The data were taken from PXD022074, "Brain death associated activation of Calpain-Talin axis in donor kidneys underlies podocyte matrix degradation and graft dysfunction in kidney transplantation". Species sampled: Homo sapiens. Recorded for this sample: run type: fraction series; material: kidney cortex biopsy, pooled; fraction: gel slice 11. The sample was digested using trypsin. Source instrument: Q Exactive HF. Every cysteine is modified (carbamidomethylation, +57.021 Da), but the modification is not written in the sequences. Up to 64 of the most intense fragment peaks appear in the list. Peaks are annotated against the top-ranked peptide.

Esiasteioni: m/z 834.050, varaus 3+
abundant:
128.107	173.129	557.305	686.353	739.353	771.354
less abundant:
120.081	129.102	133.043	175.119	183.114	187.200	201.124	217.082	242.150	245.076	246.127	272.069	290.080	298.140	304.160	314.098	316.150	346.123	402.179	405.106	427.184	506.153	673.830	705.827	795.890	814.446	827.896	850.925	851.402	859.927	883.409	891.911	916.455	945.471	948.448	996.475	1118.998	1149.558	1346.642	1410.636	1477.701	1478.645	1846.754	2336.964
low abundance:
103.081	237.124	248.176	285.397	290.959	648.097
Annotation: 557.305 [y5]; 739.353 [y14-CH4SO^2]; 686.353 [y6]; 771.354 [y14^2]; 173.129 [a2]; 891.911 [y16^2]; 795.890 [y15-CH4SO^2]; 405.106 [int DEC]; 1149.558 [y10]; 175.119 [y1]; 827.896 [y15^2]; 245.076 [int DE]; 945.471 [y8]; 673.830 [y13-CH4SO^2]; 883.409 [y16-NH3^2]; 705.827 [y13^2]; 402.179 [int CIQ]; 346.123 [int TDE]; 242.150 [int IQ]; 814.446 [y7]; 948.448 [y17^2]; 201.124 [b2]; 316.150 [b3]; 1346.642 [y13-CH4SO]; 133.043 [Imm-C(cam)]; 427.184 [b4-H2O]; 304.160 [y2]; 506.153 [int TDEC]; 1410.636 [y13]; 298.140 [b3-H2O]; 290.080 [int EC]; 272.069 [int EC-H2O]; 217.082 [int TD]; 120.081 [Imm-F]; 183.114 [b2-H2O]
Peptide candidates: {"VTDECIQIMGGM[Oxidation]GFMKEPGVER": "98%"}
Molecular formula: C104H170N28O35S4
Intensity explained: 77%
Cleavages seen: 14 of 21
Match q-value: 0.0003
Protein: Very long-chain specific acyl-CoA dehydrogenase, mitochondrial (ACADVL, P49748)
Residues the ladder does not order: V1-T2, E4-C5, G10-M12, G13-F14, P18-V20